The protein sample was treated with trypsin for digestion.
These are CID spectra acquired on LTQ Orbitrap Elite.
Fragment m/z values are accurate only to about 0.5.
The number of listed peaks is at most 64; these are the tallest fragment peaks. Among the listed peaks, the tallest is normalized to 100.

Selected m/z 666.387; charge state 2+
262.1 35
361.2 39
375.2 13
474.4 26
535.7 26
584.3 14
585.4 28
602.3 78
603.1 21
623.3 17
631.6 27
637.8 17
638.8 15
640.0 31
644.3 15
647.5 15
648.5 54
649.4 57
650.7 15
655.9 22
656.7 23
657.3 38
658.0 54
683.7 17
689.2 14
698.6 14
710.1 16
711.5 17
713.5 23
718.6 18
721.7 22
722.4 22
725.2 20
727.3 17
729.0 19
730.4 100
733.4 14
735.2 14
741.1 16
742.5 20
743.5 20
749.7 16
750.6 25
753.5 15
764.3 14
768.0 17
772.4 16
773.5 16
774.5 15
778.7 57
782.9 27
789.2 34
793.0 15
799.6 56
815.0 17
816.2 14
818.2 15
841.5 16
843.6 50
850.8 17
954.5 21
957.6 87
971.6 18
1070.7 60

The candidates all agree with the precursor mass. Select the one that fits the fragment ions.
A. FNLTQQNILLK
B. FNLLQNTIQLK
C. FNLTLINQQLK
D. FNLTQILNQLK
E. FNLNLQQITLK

Best fit: E
Matched b and y ions by option: 5 for A, 7 for B, 7 for C, 5 for D and 11 for E.

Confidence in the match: 99%
Fragment matches:
- y6, 730.4
- y8, 957.6
- y5 or b5, 602.3
- y9, 1070.7
- y7, 843.6
- y3, 361.2
- p-H2O^2+, 657.3
- b2, 262.1
- y5-NH3 or b5-NH3, 585.4
- y4, 474.4
- b8-NH3, 954.5
- b8, 971.6
- b3, 375.2